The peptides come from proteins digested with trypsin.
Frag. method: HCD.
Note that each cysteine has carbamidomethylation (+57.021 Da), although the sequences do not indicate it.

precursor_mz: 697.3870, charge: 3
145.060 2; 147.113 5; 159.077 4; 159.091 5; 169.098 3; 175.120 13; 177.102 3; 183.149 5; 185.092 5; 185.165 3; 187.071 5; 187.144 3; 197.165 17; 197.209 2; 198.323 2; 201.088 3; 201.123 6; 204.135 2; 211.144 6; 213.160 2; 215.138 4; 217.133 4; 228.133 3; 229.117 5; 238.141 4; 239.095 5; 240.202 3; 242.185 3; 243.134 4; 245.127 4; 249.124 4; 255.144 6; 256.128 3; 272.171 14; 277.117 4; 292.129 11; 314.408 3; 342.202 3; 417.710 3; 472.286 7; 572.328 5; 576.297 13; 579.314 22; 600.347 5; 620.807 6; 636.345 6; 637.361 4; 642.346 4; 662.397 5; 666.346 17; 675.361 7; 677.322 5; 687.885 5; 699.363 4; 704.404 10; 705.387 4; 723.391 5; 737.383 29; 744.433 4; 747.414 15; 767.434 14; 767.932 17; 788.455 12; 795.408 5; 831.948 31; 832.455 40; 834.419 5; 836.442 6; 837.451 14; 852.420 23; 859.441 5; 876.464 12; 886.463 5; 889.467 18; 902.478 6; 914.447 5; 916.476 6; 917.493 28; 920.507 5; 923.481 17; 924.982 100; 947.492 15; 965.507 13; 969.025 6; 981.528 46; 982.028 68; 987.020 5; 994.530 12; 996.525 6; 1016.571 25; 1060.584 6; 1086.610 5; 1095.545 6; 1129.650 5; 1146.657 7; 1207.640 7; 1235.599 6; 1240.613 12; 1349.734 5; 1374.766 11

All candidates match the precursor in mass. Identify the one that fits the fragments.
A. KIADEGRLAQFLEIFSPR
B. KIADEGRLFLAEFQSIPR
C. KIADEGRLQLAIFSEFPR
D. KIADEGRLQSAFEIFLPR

Answer: B

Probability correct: 99%
Assignments: y1 = 175.120, y4-NH3++ = 228.133, b2 = 242.185, y2-NH3 = 255.144, y2 = 272.171, y4 = 472.286, b10++ = 572.328, y5 = 600.347, b13-NH3++ = 737.383, y6 = 747.414, y13++ = 767.434, y13++ M+1 = 767.932, y14++ = 831.948, y14++ M+1 = 832.455, y7-NH3 = 859.441, y7 = 876.464, y15++ = 889.467, y16-NH3++ = 916.476, y16++ = 924.982, y8 = 947.492, y17++ = 981.528, y17++ M+1 = 982.028, y9 = 1060.584, y10 = 1207.640